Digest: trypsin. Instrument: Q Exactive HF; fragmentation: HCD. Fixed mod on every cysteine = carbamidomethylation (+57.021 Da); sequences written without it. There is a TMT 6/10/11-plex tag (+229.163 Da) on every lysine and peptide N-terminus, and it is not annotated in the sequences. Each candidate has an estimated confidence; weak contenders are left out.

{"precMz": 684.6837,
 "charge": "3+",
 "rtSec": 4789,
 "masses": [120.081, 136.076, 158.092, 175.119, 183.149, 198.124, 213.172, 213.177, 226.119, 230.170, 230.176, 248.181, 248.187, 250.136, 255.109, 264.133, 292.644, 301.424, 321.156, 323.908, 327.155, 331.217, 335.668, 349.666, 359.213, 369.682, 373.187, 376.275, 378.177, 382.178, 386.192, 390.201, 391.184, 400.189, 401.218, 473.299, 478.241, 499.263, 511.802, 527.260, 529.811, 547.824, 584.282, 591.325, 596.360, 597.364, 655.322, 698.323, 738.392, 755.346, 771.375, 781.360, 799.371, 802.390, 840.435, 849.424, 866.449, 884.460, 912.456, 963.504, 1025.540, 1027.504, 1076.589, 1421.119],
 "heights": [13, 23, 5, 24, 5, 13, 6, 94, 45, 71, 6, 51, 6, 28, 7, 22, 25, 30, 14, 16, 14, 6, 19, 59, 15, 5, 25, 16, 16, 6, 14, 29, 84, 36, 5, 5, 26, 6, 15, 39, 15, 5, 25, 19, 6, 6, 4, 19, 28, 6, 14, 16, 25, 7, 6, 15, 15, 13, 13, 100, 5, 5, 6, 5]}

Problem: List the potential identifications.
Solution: CHGNTLLPQFLGM(+15.99)YR (very strong)

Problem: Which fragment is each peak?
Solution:
175.119  y1
655.322  y5
802.390  y6
1027.504  y8
390.201  b1
527.260  b2
264.133  b2(2+)
584.282  b3
292.644  b3(2+)
698.323  b4
349.666  b4(2+)
799.371  b5
400.189  b5(2+)
912.456  b6
1025.540  b7
158.092  y1-NH3
321.156  y2-NH3
478.241  y4-CH4SO
591.325  y5-CH4SO
738.392  y6-CH4SO
866.449  y7-CH4SO
963.504  y8-CH4SO
1076.589  y9-CH4SO
781.360  b5-H2O
391.184  b5-H2O(2+)
849.424  b13-NH3(2+)
499.263  a2
771.375  a5
884.460  a6
373.187  int. PQF
120.081  immonium F
136.076  immonium Y
230.170  intact tag

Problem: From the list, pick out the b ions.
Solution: b1, b2, b3, b4, b5, b6 and b7.

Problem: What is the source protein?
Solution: Phosphatidylinositol 5-phosphate 4-kinase type-2 beta (Pip4k2b, Q80XI4), residues 174 to 188 (other genes whose proteins hold it: 1).